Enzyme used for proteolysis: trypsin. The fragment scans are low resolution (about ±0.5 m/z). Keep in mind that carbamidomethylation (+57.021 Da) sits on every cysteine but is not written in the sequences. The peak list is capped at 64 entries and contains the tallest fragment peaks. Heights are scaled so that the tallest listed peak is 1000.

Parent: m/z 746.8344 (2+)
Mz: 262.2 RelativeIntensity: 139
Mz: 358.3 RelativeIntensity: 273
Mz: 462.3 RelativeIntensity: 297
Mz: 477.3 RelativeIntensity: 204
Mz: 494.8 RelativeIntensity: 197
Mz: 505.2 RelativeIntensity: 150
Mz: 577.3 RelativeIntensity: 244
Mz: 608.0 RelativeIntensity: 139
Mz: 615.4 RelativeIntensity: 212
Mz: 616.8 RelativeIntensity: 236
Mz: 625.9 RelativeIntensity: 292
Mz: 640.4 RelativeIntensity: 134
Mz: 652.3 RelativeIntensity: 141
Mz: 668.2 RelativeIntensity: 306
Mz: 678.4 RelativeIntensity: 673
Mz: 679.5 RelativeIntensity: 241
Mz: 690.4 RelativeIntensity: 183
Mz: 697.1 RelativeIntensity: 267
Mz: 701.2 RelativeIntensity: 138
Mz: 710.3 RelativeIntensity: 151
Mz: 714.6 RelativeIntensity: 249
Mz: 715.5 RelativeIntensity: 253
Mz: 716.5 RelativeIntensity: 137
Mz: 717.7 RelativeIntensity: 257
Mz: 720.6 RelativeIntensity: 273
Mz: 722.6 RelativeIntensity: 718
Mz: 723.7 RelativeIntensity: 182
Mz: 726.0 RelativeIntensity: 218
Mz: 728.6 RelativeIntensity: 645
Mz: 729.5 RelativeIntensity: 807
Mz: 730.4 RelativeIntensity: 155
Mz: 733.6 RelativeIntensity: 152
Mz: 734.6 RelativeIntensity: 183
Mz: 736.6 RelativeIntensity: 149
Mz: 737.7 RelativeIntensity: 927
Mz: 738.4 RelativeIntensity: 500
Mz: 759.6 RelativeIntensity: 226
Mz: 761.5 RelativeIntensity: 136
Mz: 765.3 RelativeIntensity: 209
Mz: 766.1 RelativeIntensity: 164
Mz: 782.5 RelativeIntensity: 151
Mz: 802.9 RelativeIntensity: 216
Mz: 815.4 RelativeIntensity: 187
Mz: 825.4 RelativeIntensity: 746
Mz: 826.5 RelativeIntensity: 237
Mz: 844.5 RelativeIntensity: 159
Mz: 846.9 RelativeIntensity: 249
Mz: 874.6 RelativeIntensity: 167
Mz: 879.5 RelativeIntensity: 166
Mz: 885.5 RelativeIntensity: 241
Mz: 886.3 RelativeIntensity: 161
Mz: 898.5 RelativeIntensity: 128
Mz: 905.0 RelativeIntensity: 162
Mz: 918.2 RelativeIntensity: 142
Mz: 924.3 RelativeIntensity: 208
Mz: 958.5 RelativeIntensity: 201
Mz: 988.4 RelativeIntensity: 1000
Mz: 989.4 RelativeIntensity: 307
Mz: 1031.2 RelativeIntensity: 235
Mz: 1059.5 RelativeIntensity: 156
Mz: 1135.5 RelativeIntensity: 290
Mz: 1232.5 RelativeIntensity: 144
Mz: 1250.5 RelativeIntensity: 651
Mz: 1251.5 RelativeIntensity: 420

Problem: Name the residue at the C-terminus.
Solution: R, arginine.

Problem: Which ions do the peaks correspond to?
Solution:
ion	m/z
y2	262.2
b3 or y3-NH3	358.3
y4	462.3
a4	477.3
y8++	494.8
b4	505.2
y5	577.3
y10++	625.9
a5	640.4
b5	668.2
y6	678.4
y6 isotope	679.5
y11++	690.4
precursor-H2O++	737.7
b6	815.4
y7	825.4
y7 isotope	826.5
y8	988.4
y8 isotope	989.4
b8	1031.2
y9	1135.5
y10-H2O	1232.5
y10	1250.5
y10 isotope	1251.5

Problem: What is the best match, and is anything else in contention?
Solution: LEDFYM[Oxidation]TDSISR 99%

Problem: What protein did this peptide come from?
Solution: NADH-ubiquinone oxidoreductase 75 kDa subunit, mitochondrial (CGI_10021398, K1RIT6), residues 697 to 708 (shared; other genes: 4).

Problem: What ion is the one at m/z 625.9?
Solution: The ion y10++ accounts for m/z 625.9: the last 10 residues (DFYMTDSISR), charge 2+.

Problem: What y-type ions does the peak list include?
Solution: y2, y4, y5, y6, y7, y8, y9, y10 and y11.